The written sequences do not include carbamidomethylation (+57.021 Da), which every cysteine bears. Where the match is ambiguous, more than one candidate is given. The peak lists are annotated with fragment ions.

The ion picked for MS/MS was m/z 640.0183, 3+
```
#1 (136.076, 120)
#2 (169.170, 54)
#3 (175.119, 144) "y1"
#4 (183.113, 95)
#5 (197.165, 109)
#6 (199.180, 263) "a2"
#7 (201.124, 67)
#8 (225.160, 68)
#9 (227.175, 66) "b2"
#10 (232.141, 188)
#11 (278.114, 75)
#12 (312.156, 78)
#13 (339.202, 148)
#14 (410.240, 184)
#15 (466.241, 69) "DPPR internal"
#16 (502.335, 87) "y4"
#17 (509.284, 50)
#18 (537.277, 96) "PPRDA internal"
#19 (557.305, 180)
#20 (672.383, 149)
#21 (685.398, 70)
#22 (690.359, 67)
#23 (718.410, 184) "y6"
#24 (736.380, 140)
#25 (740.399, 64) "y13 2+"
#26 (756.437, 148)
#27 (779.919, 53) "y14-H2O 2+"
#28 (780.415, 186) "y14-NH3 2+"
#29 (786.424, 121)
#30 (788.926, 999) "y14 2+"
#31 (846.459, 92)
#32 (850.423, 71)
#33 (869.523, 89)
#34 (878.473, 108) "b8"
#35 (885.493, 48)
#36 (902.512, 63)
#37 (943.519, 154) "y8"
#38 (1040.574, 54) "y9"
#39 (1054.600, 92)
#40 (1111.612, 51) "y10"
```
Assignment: LLDPPRDAPPQSELLTR
Chance of being right: 99%
Formula: C84H140N24O27
Calculated mass: 1917.0320 Da
Precursor mass error: +0.6 ppm
From protein: HotDog ACOT-type domain-containing protein (KK1_018722, A0A151TAR8)
Protein positions: 66-82
Observed mass: 1917.033 Da
Order not fixed by the main ion series: P5-D7, P10-Q11, S12-E13, L14-T16

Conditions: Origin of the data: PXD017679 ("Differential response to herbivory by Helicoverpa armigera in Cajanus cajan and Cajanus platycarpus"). The biological material was derived from Cajanus cajan. Sample details: material: leaf. Cleavage enzyme: trypsin. The mass spectrometer used for acquisition was Q Exactive HF.